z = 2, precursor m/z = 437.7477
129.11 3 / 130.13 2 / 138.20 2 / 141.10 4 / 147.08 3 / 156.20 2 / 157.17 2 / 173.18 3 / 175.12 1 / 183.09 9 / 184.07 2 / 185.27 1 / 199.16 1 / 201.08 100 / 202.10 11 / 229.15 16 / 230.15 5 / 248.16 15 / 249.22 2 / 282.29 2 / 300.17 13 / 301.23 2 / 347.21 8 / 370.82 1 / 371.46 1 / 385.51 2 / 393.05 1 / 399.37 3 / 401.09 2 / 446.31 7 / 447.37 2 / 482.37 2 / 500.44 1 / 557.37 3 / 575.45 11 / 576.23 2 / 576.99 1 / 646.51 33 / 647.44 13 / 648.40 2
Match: DLAEVVTK [0.99]
Modifications: none
Formula: C38H67N9O14
Theoretical neutral mass: 873.4807 Da
Cleavages seen: 6 of 7
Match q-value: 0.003
Source protein: Large ribosomal subunit protein bL9 (rplI, A9W8G1)
Protein positions: 97-104
Order not shown by the fragments: D1-L2
Fragment matches: 129.11 [y1-H2O], 147.08 [y1], 201.08 [a2], 229.15 [b2], 248.16 [y2], 300.17 [b3], 347.21 [y3], 446.31 [y4], 447.37 [y4 isotope], 557.37 [y5-H2O], 575.45 [y5], 646.51 [y6], 647.44 [y6 isotope]

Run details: Taxon: Methylorubrum extorquens PA1. Recorded for this sample: strain: PA1; material: bacterial cells. The digest was prepared with trypsin. Fragmentation by HCD; spectra measured on Orbitrap Fusion. Expect fragment mass errors of up to 0.5 m/z.